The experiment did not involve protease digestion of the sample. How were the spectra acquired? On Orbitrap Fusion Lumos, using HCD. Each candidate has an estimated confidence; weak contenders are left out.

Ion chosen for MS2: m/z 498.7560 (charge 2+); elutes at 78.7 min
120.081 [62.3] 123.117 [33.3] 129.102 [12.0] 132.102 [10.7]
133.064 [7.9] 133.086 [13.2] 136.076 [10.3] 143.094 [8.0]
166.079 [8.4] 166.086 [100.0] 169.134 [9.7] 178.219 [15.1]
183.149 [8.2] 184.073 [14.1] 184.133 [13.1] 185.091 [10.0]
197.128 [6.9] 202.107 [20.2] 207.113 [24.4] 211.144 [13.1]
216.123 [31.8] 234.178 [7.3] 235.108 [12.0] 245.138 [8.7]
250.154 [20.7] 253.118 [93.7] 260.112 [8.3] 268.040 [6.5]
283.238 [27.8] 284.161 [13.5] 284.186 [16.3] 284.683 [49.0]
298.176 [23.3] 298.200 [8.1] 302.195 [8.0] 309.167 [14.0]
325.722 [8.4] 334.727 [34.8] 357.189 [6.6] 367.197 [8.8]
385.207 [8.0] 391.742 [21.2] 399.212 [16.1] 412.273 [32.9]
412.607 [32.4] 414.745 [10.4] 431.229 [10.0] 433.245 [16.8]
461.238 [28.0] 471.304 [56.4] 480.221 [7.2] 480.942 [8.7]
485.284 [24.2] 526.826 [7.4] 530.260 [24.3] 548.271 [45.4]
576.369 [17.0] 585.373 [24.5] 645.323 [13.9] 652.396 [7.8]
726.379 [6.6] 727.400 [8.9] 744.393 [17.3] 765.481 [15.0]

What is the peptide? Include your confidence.
* SPLYSPVSF - 99%

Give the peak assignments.
y1 at 166.086, y2 at 253.118, F immonium at 120.081, b5 at 548.271, b4 at 461.238, b5-H2O at 530.260, b3 at 298.176, b7 at 744.393, a4 at 433.245, b6 at 645.323, int SPV at 284.161, y2-H2O at 235.108, Y immonium at 136.076, b2 at 185.091, y4-H2O at 431.229, b7-H2O at 726.379

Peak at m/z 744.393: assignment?
The ion at m/z 744.393 is b7, corresponding to the first 7 residues (SPLYSPV), charge 1+.